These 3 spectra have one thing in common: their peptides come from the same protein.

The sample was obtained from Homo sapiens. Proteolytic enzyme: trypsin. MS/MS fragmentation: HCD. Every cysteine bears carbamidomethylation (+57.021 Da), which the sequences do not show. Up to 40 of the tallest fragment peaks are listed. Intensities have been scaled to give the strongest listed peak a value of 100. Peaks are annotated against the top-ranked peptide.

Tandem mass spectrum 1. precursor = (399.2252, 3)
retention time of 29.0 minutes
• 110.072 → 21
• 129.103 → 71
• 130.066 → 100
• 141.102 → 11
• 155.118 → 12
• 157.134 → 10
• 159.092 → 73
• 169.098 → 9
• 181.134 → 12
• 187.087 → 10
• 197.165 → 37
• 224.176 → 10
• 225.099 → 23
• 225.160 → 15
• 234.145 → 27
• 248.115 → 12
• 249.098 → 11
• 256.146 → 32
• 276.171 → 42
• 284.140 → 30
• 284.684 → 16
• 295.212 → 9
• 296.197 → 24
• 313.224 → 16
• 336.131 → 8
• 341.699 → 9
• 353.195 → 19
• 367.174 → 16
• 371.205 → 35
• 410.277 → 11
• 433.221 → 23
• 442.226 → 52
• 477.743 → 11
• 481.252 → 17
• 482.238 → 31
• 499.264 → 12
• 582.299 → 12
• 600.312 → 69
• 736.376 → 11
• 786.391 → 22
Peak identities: 234.145 [y2] | 371.205 [y3] | 499.264 [y4] | 600.312 [y5] | 786.391 [y6] | 442.226 [y7²⁺] | 477.743 [y8²⁺] | 313.224 [b3] | 410.277 [b4] | 129.103 [y1-H2O] | 353.195 [y3-H2O] | 481.252 [y4-H2O] | 482.238 [y4-NH3] | 582.299 [y5-H2O] | 433.221 [y7-H2O²⁺] | 224.176 [b2-H2O] | 225.160 [b2-NH3] | 295.212 [b3-H2O] | 296.197 [b3-NH3] | 141.102 [internal AP-CO] | 169.098 [internal AP] | 225.099 [internal HS] | 256.146 [internal PW-CO] | 284.140 [internal PW] | 367.174 [internal TQH] | 110.072 [imm H] | 159.092 [imm W]
Proposed sequence: KIAPWTQHSK (firm)

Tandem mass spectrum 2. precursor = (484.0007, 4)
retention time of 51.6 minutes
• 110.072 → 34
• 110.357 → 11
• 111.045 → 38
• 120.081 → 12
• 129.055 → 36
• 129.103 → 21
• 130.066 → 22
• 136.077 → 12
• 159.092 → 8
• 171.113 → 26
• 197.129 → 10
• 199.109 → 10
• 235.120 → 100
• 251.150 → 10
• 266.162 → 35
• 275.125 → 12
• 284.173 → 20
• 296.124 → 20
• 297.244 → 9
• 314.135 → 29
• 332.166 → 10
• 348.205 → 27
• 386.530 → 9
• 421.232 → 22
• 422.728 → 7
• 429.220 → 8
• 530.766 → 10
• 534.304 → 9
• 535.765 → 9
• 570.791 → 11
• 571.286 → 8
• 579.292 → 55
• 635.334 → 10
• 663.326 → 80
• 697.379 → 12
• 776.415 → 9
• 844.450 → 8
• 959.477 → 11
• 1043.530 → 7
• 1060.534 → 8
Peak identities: 284.173 [y2] | 421.232 [y3] | 697.379 [y5] | 844.450 [y6] | 422.728 [y6²⁺] | 959.477 [y7] | 1060.534 [y8] | 530.766 [y8²⁺] | 579.292 [y9²⁺] | 386.530 [y9³⁺] | 235.120 [b2] | 348.205 [b3] | 663.326 [b5] | 332.166 [b5²⁺] | 776.415 [b6] | 129.103 [y1-H2O] | 266.162 [y2-H2O] | 635.334 [a5] | 171.113 [internal PT-CO] | 199.109 [internal PT] | 251.150 [internal HL] | 275.125 [internal HH] | 296.124 [internal PTD-H2O] | 314.135 [internal PTD] | 110.072 [imm H] | 120.081 [imm F] | 136.077 [imm Y] | 159.092 [imm W]
Proposed sequence: PHLWELPTDFYLHHK (firm)

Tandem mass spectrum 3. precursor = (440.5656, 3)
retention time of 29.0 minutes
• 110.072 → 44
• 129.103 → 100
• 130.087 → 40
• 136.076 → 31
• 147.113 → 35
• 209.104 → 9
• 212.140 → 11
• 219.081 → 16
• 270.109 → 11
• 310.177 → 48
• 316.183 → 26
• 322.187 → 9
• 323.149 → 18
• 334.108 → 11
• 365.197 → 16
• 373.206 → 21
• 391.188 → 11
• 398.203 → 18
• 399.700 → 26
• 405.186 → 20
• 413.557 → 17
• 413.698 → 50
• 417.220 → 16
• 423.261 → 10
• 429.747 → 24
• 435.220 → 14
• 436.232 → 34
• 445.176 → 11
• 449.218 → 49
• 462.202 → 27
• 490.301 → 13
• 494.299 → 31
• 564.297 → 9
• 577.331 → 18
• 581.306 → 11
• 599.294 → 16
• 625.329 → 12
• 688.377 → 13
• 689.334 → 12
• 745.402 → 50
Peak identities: 147.113 [y1] | 310.177 [y2] | 423.261 [y3] | 494.299 [y4] | 316.183 [y5²⁺] | 688.377 [y6] | 745.402 [y7] | 373.206 [y7²⁺] | 429.747 [y8²⁺] | 462.202 [b4] | 689.334 [b7] | 413.698 [b8²⁺] | 449.218 [b9²⁺] | 129.103 [y1-H2O] | 130.087 [y1-NH3] | 212.140 [b2-CH4SO] | 398.203 [b4-CH4SO] | 445.176 [b4-NH3] | 625.329 [b7-CH4SO] | 405.186 [b8-NH3²⁺] | 209.104 [internal HA] | 219.081 [internal M[+15.9949]A] | 322.187 [internal HAI] | 323.149 [internal GGHA] | 334.108 [internal M[+15.9949]AD] | 365.197 [internal IGGH] | 110.072 [imm H] | 136.076 [imm Y]
Proposed sequence: KM[+15.9949]ADIGGHAIYK (firm)

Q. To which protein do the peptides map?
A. Polyphosphoinositide phosphatase (FIG4, Q92562).

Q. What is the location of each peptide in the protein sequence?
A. KMADIGGHAIYK (115-126), KIAPWTQHSK (559-568), PHLWELPTDFYLHHK (605-619).

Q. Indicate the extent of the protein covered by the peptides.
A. Residues covered: 37; residues in the protein: 907; coverage: 4%.